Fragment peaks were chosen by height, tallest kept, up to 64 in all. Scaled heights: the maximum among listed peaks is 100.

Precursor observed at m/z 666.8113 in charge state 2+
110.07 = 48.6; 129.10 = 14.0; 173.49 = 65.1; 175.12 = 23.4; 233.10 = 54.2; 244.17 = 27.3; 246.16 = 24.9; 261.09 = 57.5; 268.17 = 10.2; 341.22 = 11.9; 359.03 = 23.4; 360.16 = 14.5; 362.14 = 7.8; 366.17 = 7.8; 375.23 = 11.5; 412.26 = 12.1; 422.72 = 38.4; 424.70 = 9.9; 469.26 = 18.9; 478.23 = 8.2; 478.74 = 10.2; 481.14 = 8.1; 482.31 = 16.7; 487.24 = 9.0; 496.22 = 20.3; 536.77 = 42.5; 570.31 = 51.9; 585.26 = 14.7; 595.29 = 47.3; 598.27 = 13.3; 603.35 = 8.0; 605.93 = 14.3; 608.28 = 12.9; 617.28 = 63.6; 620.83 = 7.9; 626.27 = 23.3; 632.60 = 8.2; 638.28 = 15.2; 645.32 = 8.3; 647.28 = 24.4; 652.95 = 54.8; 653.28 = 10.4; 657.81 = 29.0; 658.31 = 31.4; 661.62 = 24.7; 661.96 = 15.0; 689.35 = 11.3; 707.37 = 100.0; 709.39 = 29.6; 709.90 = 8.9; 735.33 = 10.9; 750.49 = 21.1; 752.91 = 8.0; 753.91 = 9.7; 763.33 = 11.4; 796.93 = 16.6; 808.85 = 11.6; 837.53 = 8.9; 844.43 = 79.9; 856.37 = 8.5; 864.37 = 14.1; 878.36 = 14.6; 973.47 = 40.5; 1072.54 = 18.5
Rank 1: VC(+58.01)VEHHTFFR
Assignment confidence: very high, 99%
Next best: nothing close
PTMs: carboxymethylation on C2 | Formula: C60H85N17O16S | Precursor mass error: -0.0 ppm | Share of listed intensity explained: 55% | Backbone bonds with an ion: 8 of 9 | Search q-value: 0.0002 | Neutral mass: 1331.608 Da
Marked peaks:
- y1, 175.12
- y3, 469.26
- y4, 570.31
- y5, 707.37
- y6, 844.43
- y6++, 422.72
- y7, 973.47
- y7++, 487.24
- y8, 1072.54
- y8++, 536.77
- y9++, 617.28
- b2, 261.09
- b3, 360.16
- b5, 626.27
- b6, 763.33
- b7, 864.37
- y5-H2O, 689.35
- y7-H2O++, 478.23
- y9-H2O++, 608.28
- a2, 233.10
- a5, 598.27
- a6, 735.33
- prec-H2O++, 657.81
- immonium H, 110.07
- prec-H2O++ M+1, 658.31

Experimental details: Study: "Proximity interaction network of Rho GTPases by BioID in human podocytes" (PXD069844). The sample was taken from Homo sapiens. Recorded for this sample: material: immortalized podocytes, streptavidin pulldown; treatment: BioID bait Rac1; genotype: wild type. Digestion was done with trypsin. Data acquired on Orbitrap Fusion.